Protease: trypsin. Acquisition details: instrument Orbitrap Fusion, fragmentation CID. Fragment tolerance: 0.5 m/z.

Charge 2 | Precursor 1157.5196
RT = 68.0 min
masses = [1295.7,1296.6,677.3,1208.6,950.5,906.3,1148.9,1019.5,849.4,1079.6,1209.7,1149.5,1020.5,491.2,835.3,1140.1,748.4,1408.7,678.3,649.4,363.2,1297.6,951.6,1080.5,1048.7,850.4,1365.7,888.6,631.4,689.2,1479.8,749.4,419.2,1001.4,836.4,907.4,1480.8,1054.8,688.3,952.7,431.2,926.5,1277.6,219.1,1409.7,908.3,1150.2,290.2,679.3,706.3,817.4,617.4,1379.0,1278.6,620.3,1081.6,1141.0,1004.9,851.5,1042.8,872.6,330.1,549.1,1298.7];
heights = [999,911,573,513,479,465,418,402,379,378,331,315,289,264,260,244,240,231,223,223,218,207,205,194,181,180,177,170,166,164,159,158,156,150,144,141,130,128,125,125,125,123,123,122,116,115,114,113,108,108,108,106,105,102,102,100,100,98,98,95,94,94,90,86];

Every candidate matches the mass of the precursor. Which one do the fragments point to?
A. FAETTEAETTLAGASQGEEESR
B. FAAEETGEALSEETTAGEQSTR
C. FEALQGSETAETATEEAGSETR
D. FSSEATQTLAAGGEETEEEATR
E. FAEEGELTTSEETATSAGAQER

Choice B (FAAEETGEALSEETTAGEQSTR).

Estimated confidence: 99%
Marked peaks: y3 363.2, y4 491.2, y5 620.3, y6 677.3, y7 748.4, y8 849.4, y9 950.5, y10 1079.6, y11 1208.6, y12 1295.7, y13 1408.7, y14 1479.8, y20 2+ 1048.7, b2 219.1, b3 290.2, b4 419.2, b6 649.4, b7 706.3, b8 835.3, b9 906.3, b10 1019.5, y12-H2O 1277.6, b6-H2O 631.4, b7-H2O 688.3, b8-H2O 817.4, precursor-H2O 2+ 1148.9, b8 M+1 836.4, y8 M+1 850.4, b9 M+1 907.4, y9 M+1 951.6, b10 M+1 1020.5, y10 M+1 1080.5, y11 M+1 1209.7, y12-H2O M+1 1278.6, y12 M+1 1296.6, y13 M+1 1409.7, y14 M+1 1480.8